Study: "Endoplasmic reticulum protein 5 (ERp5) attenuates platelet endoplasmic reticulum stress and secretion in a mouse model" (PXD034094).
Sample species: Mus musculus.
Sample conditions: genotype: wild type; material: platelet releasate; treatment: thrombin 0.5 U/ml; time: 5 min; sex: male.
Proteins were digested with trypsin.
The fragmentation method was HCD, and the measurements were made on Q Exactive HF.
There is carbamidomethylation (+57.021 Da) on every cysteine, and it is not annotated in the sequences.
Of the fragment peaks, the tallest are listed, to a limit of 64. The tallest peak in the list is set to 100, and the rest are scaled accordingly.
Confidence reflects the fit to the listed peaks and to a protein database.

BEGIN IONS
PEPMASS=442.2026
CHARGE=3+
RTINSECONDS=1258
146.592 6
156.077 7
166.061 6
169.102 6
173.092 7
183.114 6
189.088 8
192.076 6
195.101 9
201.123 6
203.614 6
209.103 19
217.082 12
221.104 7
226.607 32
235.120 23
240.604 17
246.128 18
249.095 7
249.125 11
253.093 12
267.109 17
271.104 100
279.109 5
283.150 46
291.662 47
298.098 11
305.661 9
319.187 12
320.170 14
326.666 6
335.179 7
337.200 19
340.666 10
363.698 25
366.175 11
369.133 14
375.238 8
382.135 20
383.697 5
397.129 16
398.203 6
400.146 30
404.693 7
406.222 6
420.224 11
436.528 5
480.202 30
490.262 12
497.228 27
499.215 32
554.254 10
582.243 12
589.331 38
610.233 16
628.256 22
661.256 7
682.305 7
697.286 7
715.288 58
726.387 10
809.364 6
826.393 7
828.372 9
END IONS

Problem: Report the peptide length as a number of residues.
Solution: It contains 11 residues.

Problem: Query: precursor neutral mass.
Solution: M = (m/z − 1.00728) × 3 = 1323.586 Da.

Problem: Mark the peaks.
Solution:
ion	m/z
y2	271.104
y6	715.288
y4	499.215
y3	400.146
b4-17	480.202
b4	497.228
y5	628.256
y3-18	382.135
internal-AH	209.103
b3	337.200
internal-EH	267.109
b4-17^2+	240.604
internal-AHC	369.133
b3-17	320.170
b3-18	319.187
internal-SE	217.082
y2-18	253.093
internal-VEH	366.175
internal-HC	298.098
b6-17^2+	340.666
b5^2+	305.661
y7	828.372
internal-SE-28	189.088
y6-18	697.286
b7	826.393
b7-18^2+	404.693
b2-17	183.114
b7-17	809.364
b3^2+	169.102
internal-LS	201.123
p-17^3+	436.528

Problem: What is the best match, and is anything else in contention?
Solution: KAHCLSEVEHD (firm)

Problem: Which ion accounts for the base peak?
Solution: m/z 271.104 is y2: the last 2 residues (HD), charge 1+.